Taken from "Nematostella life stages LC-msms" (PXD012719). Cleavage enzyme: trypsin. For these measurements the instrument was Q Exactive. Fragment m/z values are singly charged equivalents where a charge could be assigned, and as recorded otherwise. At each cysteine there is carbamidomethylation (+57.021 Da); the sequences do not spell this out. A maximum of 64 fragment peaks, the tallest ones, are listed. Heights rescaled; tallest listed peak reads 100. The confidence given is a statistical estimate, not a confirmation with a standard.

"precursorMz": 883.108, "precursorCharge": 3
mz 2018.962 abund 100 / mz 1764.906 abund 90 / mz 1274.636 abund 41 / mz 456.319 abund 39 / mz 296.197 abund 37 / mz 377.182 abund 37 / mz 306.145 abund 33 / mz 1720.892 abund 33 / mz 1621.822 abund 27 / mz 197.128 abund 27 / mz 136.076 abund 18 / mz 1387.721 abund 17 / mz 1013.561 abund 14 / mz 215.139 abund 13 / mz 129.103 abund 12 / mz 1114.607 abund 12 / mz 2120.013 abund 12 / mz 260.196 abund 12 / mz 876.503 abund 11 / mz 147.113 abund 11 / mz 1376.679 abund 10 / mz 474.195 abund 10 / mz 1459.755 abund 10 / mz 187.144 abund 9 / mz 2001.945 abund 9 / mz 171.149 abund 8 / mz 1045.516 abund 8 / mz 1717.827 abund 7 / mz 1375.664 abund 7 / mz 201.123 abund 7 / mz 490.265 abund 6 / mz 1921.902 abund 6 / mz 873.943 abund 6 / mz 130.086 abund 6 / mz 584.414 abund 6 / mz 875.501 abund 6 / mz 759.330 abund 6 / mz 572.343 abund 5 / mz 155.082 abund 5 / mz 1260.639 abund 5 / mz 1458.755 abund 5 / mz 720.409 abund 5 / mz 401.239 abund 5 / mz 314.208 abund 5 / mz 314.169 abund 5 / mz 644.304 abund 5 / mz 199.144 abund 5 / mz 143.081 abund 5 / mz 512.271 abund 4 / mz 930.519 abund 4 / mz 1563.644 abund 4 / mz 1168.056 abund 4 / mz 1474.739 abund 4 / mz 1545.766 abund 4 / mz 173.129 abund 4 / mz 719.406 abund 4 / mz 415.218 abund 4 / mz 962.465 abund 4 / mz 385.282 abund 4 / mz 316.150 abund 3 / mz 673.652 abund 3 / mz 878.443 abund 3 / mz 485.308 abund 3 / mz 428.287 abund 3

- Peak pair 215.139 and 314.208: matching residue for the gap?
  Subtraction gives 99.069, which matches the residue mass of valine (V) (99.068).

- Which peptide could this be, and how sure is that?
  1) LTVVDTPGFGDAVDNTDCWKPVIK (confidence 0.99)

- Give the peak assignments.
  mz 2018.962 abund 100 y18 / mz 1764.906 abund 90 unassigned / mz 1274.636 abund 41 unassigned / mz 456.319 abund 39 y4 / mz 296.197 abund 37 b3-H2O / mz 377.182 abund 37 unassigned / mz 306.145 abund 33 unassigned / mz 1720.892 abund 33 unassigned / mz 1621.822 abund 27 unassigned / mz 197.128 abund 27 b2-H2O / mz 136.076 abund 18 unassigned / mz 1387.721 abund 17 unassigned / mz 1013.561 abund 14 unassigned / mz 215.139 abund 13 b2 / mz 129.103 abund 12 y1-H2O / mz 1114.607 abund 12 unassigned / mz 2120.013 abund 12 y19 / mz 260.196 abund 12 y2 / mz 876.503 abund 11 unassigned / mz 147.113 abund 11 y1 / mz 1376.679 abund 10 y11 isotope / mz 474.195 abund 10 int(PGFGD) / mz 1459.755 abund 10 unassigned / mz 187.144 abund 9 a2 / mz 2001.945 abund 9 y18-NH3 / mz 171.149 abund 8 unassigned / mz 1045.516 abund 8 unassigned / mz 1717.827 abund 7 y15 / mz 1375.664 abund 7 y11 / mz 201.123 abund 7 unassigned / mz 490.265 abund 6 unassigned / mz 1921.902 abund 6 y17 / mz 873.943 abund 6 unassigned / mz 130.086 abund 6 y1-NH3 / mz 584.414 abund 6 y5 / mz 875.501 abund 6 unassigned / mz 759.330 abund 6 unassigned / mz 572.343 abund 5 unassigned / mz 155.082 abund 5 unassigned / mz 1260.639 abund 5 y10 / mz 1458.755 abund 5 unassigned / mz 720.409 abund 5 unassigned / mz 401.239 abund 5 unassigned / mz 314.208 abund 5 b3 / mz 314.169 abund 5 int(VVD) / mz 644.304 abund 5 unassigned / mz 199.144 abund 5 unassigned / mz 143.081 abund 5 unassigned / mz 512.271 abund 4 unassigned / mz 930.519 abund 4 y7 / mz 1563.644 abund 4 unassigned / mz 1168.056 abund 4 unassigned / mz 1474.739 abund 4 y12 / mz 1545.766 abund 4 y13 / mz 173.129 abund 4 unassigned / mz 719.406 abund 4 unassigned / mz 415.218 abund 4 int(TVVD) / mz 962.465 abund 4 unassigned / mz 385.282 abund 4 unassigned / mz 316.150 abund 3 int(VDT) / mz 673.652 abund 3 unassigned / mz 878.443 abund 3 unassigned / mz 485.308 abund 3 unassigned / mz 428.287 abund 3 unassigned

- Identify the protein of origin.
  Septin (NEMVEDRAFT_v1g172695, A7SP25), residues 84 to 107.

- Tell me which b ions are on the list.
  b2 and b3.

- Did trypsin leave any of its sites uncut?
  It has none.